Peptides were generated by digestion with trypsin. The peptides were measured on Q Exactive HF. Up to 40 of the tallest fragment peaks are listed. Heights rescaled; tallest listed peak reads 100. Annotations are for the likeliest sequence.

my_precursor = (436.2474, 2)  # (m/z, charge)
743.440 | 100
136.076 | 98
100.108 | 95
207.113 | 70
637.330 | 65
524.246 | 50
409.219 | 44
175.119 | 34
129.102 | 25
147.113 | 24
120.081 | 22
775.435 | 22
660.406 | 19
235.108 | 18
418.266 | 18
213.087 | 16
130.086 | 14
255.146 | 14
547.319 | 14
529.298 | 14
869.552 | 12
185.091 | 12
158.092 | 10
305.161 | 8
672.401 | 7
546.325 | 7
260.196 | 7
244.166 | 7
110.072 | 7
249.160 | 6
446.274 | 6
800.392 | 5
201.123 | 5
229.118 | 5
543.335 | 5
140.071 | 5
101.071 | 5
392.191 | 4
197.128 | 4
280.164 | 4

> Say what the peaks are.
147.113 = y1 +K | 260.196 = y2 +I | 418.266 = y4 +SA | 546.325 = y5 +Q | 213.087 = b2 +(pyro)-QT | 129.102 = y1-H2O | 130.086 = y1-NH3 | 201.123 = y4-NH3++ | 529.298 = y5-NH3 | 185.091 = a2 | 101.071 = Imm-Q

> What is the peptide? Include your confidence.
(pyro)-QTLQSAIK
Confidence in the match: secure

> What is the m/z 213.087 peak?
For m/z 213.087, the assignment is b2: the first 2 residues (QT), charge 1+.

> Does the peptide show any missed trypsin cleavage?
Missed sites: 0.

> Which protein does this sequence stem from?
Isoform 2 of Protein phosphatase 3 catalytic subunit alpha (Ppp3ca, P63328-2), residues 442 to 449; it is shared, with other genes numbering 2.

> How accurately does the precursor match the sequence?
The computed m/z is 436.2478; the error is therefore -1.0 ppm.